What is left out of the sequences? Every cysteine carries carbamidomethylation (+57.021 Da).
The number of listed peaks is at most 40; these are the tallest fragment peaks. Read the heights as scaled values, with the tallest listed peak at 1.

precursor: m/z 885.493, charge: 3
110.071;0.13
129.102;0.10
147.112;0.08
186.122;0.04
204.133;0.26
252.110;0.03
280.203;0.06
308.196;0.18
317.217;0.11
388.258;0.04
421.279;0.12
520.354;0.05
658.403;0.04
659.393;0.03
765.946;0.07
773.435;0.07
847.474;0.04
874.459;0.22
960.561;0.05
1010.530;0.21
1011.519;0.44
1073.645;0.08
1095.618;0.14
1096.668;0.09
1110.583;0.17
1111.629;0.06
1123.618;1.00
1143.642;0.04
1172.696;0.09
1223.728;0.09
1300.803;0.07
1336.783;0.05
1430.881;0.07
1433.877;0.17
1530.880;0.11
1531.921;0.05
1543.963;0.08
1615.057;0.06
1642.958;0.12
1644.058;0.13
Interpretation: ALNQERVAAGLPPILVHTDAAQALGK selected as M+1
ID confidence: strong, 90%
Calculated mass: 2652.4711 Da; Intensity explained: 67%; Backbone bonds with an ion: 9 of 25; Protein match: Selenocysteine lyase (SCLY, Q96I15); Measured neutral mass: 2653.457 Da (M+1 peak); Order taken from the database: A1-G10, P12-L15, T18-Q22
Fragment annotation:
| m/z | ion |
|---|---|
| 147.112 | y1 +K |
| 204.133 | y2 +G |
| 317.217 | y3 +L |
| 388.258 | y4 +A |
| 874.459 | y9 |
| 1011.519 | y10 +H |
| 1110.583 | y11 +V |
| 1010.530 | b10 |
| 1123.618 | b11 +L |
| 1642.958 | b16 |
| 129.102 | y1-H2O |
| 186.122 | y2-H2O |
| 1095.618 | a11 |
| 308.196 | int. LPP |
| 421.279 | int. LPPI |
| 110.071 | imm(H) |

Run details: Taxon: Homo sapiens. Digestion of the proteins employed trypsin. The peptide ions were fragmented by HCD.